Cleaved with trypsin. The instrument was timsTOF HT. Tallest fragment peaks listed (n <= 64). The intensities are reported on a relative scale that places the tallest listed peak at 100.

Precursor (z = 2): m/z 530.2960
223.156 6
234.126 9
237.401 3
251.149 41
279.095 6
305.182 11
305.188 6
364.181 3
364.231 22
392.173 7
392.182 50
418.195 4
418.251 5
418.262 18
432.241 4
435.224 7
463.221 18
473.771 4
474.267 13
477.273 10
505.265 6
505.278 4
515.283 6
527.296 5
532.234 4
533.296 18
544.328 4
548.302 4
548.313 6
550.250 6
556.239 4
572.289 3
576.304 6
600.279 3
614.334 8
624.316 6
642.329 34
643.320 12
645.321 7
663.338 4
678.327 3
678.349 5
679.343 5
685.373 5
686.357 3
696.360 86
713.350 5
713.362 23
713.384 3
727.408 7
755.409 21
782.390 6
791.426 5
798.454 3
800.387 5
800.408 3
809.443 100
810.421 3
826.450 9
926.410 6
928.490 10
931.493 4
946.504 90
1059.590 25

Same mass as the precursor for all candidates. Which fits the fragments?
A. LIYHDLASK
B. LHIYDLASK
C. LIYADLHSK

B
Matching b and y ions: 8 for A, 12 for B and 3 for C.

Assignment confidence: confident
What each peak is: 305.182 y3; 418.262 y4; 533.296 y5; 696.360 y6; 809.443 y7; 946.504 y8; 251.149 b2; 364.231 b3; 527.296 b4; 642.329 b5; 755.409 b6; 826.450 b7; 515.283 y5-H2O; 678.349 y6-H2O; 679.343 y6-NH3; 791.426 y7-H2O; 928.490 y8-H2O; 624.316 b5-H2O; 223.156 a2; 614.334 a5; 798.454 a7; 1059.590 precursor; 392.182 int. IYD; 463.221 int. YDLA; 505.265 int. IYDL